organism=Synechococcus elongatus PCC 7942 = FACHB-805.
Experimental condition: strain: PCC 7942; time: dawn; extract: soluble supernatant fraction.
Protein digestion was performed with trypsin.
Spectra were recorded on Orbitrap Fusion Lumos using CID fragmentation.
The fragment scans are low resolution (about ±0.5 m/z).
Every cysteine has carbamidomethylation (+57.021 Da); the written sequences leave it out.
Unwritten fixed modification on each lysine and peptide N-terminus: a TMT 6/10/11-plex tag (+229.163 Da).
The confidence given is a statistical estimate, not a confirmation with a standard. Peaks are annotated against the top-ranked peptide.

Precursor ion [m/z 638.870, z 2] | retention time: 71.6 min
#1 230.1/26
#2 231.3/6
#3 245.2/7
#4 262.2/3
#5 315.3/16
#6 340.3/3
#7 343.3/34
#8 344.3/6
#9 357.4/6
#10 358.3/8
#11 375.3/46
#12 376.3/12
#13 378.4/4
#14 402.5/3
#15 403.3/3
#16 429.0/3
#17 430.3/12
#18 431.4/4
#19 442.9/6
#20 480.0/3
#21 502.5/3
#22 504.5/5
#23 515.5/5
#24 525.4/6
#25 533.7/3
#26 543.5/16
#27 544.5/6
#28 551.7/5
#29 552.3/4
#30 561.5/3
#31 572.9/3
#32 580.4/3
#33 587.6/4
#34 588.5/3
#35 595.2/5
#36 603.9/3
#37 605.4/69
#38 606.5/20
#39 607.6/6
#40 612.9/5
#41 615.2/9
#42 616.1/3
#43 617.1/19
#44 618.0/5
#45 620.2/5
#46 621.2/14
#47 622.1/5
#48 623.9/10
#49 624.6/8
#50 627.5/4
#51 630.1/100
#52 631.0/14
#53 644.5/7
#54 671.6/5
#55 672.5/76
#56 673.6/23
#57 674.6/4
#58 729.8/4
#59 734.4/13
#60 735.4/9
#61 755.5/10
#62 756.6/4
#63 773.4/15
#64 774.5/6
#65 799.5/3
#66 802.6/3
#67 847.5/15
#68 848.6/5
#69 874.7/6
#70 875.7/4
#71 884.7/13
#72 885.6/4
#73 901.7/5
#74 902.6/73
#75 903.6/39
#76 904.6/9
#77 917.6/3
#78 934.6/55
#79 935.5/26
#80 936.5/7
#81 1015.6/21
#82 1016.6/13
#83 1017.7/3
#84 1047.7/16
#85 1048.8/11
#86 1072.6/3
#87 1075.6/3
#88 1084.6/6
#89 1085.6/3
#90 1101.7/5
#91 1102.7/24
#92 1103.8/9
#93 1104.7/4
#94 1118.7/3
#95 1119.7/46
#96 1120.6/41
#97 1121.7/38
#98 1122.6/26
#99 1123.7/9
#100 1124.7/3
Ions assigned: 262.2: y2 +SR; 375.3: y3 +L; 605.4: y5 +TE; 734.4: y6 +E; 847.5: y7 +L; 934.6: y8 +S; 343.3: b1 +L; 430.3: b2 +S; 543.5: b3 +L; 672.5: b4 +E; 773.4: b5 +T; 902.6: b6 +E; 1015.6: b7 +L; 1102.7: b8 +S; 245.2: y2-NH3; 357.4: y3-H2O; 358.3: y3-NH3; 917.6: y8-NH3; 525.4: b3-H2O; 755.5: b5-H2O; 1084.6: b8-H2O; 315.3: a1; 402.5: a2; 515.5: a3; 644.5: a4; 630.1: precursor-H2O++; 376.3: y3 isotope; 431.4: b2 isotope; 544.5: b3 isotope; 606.5: y5 isotope; 673.6: b4 isotope; 756.6: b5-H2O isotope; 774.5: b5 isotope; 848.6: y7 isotope; 903.6: b6 isotope; 935.5: y8 isotope; 1016.6: b7 isotope; 1085.6: b8-H2O isotope; 1103.8: b8 isotope
Suggested sequence: LSLETELSR (0.99)
PTMs: only the fixed ones; Backbone bonds with an ion: 8 of 8; Taxon: Synechococcus elongatus; Measured neutral mass: 1275.725 Da; Order not fixed by the main ion series: none